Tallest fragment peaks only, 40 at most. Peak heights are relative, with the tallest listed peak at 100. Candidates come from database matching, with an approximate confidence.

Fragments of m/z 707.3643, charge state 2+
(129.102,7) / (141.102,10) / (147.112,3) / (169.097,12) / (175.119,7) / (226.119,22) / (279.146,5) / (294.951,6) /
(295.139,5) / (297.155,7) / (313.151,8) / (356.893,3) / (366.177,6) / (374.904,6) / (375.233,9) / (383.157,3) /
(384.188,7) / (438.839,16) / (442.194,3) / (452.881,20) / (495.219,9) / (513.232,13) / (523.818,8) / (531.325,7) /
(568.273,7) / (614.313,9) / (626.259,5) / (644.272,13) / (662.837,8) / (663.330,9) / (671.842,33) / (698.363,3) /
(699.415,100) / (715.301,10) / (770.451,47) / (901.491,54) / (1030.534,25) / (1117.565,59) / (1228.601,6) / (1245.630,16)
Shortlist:
  APQSEMAPAGVSLR 0.99
Mods: none
Calculated mass: 1412.7082 Da
Explained intensity: 87%
Cleavages seen: 10 of 13
Observed mass: 1412.714 Da
Matched peaks:
m/z 175.119: y1
m/z 375.233: y3
m/z 531.325: y5
m/z 699.415: y7
m/z 770.451: y8
m/z 901.491: y9
m/z 1030.534: y10
m/z 1117.565: y11
m/z 1245.630: y12
m/z 671.842: y13^2
m/z 169.097: b2
m/z 297.155: b3
m/z 384.188: b4
m/z 513.232: b5
m/z 644.272: b6
m/z 715.301: b7
m/z 1228.601: y12-NH3
m/z 614.313: y12-H2O^2
m/z 662.837: y13-H2O^2
m/z 663.330: y13-NH3^2
m/z 279.146: b3-H2O
m/z 366.177: b4-H2O
m/z 495.219: b5-H2O
m/z 626.259: b6-H2O
m/z 141.102: a2
m/z 698.363: prec-H2O^2
m/z 226.119: PQ internal
m/z 295.139: PQS-H2O internal
m/z 313.151: PQS internal
m/z 442.194: PQSE internal

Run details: The sample was taken from Homo sapiens. Peptide fragmentation: HCD.